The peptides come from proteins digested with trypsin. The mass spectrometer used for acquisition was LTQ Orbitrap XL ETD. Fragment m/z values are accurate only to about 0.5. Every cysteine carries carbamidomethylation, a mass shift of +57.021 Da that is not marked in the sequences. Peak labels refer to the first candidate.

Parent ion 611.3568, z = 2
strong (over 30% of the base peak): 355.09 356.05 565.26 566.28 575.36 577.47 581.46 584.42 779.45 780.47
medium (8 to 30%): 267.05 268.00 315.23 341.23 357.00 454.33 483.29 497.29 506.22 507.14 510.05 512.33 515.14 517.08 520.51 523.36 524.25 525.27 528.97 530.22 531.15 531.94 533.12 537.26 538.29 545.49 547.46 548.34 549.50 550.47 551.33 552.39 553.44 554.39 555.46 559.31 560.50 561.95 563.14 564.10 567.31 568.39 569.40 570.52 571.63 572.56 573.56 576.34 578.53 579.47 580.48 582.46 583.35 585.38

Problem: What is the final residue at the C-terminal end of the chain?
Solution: R, arginine.

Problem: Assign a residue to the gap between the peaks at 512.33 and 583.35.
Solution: The spacing comes out at 71.02. That corresponds to alanine (A), residue mass 71.04.

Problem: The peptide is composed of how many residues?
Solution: 11 amino acid residues.

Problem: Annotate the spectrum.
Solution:
y7+	779.45
y7+ 13C	780.47
y5+	583.35
y4+	512.33
b3+	315.23

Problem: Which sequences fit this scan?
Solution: NSLKPVATVHR - 98%

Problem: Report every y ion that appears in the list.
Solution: y4, y5 and y7.

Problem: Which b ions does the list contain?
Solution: b3.

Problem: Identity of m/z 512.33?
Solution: m/z 512.33 is labelled y4+, which refers to the last 4 residues (TVHR), charge 1+.

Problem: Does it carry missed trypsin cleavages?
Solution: The peptide contains none.